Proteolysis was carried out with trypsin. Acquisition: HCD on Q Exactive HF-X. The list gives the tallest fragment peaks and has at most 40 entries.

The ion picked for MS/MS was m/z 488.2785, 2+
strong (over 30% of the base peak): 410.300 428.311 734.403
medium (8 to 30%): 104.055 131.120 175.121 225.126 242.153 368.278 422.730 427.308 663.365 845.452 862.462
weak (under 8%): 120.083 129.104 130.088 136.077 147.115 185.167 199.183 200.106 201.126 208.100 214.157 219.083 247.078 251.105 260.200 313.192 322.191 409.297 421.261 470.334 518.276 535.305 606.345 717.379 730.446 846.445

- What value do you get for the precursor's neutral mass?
  974.542 Da; that is (m/z − 1.00728) times 2.

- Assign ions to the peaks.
  175.121 = y1+ +R; 322.191 = y2+ +F; 421.261 = y3+ +V; 535.305 = y4+ +N; 606.345 = y5+ +A; 663.365 = y6+ +G; 734.403 = y7+ +A; 862.462 = y8+ +Q; 242.153 = b2+ +IQ; 313.192 = b3+ +A; 518.276 = y4-NH3+; 717.379 = y7-NH3+; 225.126 = b2-NH3+; 214.157 = a2+; 200.106 = QA internal; 120.083 = imm F

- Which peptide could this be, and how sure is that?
  IQAGANVFR
Reliability: 0.99

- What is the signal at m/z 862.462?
  m/z 862.462 represents y8+, namely the last 8 residues (QAGANVFR), charge 1+.